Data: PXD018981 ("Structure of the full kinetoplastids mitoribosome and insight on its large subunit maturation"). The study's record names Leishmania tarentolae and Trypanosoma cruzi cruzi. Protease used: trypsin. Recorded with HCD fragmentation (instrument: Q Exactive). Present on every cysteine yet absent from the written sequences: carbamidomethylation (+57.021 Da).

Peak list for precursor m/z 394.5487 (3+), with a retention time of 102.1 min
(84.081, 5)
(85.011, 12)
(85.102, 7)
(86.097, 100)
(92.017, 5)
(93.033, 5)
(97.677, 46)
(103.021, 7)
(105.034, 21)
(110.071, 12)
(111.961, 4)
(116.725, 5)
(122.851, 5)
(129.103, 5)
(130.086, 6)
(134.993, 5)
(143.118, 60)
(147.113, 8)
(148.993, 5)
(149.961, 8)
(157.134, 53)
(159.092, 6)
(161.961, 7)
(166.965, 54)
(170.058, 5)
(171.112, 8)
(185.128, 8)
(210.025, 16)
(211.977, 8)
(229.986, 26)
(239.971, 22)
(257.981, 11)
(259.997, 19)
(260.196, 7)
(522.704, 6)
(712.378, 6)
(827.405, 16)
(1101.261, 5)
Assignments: 86.097 (immonium L/I) | 157.134 (a2) | 827.405 (y6) | 110.071 (immonium H) | 147.113 (y1) | 185.128 (b2) | 260.196 (y2) | 130.086 (y1-NH3) | 712.378 (y5) | 159.092 (immonium W) | 84.081 (immonium K-NH3) | 129.103 (y1-H2O)
Match: ALGIDWHELK
Certainty: 99%
PTMs: none | Molecular formula: C55H84N14O15 | Calculated mass: 1180.6241 Da | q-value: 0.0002 | Protein: Uncharacterized protein (LtaPh_2501300, A0A640KIQ6) | Position in protein: 85-94 | Organism: Leishmania tarentolae | Residues whose order the peaks leave open: A1-L2, G3-I4, W6-E8